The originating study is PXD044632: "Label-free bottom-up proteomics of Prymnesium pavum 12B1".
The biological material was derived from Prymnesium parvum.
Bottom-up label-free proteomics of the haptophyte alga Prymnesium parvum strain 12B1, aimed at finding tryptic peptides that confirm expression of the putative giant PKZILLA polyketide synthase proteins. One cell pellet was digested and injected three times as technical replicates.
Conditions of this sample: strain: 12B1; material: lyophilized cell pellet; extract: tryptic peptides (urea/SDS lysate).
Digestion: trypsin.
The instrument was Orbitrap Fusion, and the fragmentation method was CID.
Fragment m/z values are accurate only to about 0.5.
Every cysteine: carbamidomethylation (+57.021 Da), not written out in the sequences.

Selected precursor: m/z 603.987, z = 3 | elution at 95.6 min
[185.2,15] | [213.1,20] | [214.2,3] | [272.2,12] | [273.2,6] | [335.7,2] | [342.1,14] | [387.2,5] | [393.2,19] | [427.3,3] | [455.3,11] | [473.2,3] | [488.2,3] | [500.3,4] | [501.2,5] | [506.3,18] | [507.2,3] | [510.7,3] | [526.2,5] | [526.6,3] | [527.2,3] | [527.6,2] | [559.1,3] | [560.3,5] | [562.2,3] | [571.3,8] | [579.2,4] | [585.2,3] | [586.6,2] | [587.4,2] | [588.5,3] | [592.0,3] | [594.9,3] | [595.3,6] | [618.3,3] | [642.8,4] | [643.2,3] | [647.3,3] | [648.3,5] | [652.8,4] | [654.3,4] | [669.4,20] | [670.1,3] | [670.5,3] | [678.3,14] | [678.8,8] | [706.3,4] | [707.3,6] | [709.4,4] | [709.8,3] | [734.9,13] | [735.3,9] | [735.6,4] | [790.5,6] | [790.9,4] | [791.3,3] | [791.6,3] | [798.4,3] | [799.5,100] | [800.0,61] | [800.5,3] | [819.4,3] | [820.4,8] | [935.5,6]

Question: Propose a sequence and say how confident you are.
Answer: LVEIAKPDFQYLMSR, probability 99%

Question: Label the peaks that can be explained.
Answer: 185.2: a2+, 213.1: b2+, 342.1: b3+, 393.2: y3+, 455.3: b4+, 506.3: y4+, 571.3: b10++, 642.8: y10++, 654.3: b6+, 669.4: y5+, 678.3: y11++, 709.4: b12++, 734.9: y12++, 799.5: y13++

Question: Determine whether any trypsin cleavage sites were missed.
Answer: Missed sites: 0.

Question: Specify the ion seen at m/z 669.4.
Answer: The peak at m/z 669.4 belongs to y5+, i.e. the last 5 residues (YLMSR), charge 1+.

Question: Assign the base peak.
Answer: The ion y13++ accounts for m/z 799.5: the last 13 residues (EIAKPDFQYLMSR), charge 2+.